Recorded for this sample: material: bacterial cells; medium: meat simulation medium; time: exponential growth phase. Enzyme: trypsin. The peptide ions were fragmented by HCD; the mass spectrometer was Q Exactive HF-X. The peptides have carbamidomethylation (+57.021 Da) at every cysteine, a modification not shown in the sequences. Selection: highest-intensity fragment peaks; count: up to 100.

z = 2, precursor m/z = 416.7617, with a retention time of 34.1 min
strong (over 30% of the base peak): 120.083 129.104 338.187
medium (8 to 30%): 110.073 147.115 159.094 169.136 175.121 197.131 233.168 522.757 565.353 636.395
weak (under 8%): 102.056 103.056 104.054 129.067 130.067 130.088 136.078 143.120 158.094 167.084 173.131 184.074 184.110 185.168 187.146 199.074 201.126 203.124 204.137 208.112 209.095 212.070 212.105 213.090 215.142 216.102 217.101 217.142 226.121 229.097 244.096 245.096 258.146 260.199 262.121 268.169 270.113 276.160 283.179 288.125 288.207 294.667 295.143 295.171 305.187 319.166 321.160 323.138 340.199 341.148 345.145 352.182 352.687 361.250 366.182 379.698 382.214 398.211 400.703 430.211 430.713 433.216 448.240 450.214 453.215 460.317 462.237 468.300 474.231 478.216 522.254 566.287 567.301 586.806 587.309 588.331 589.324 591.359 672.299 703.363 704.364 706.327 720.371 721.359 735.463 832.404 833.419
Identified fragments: 175.121 = y1+ | 169.136 = a2+ | 636.395 = y6+ | 565.353 = y5+ | 197.131 = b2+ | 283.179 = y5++ | 468.300 = y4+ | 735.463 = y7+ | 268.169 = b3+ | 158.094 = y1-NH3+
First choice: PVAPPVPR
Posterior probability: 0.98
Next best: none
Modified residues: none | Chemical formula: C39H65N11O9 | Precursor error: +14.6 ppm | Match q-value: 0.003 | Observed mass: 831.509 Da | Order taken from the database: P5-P7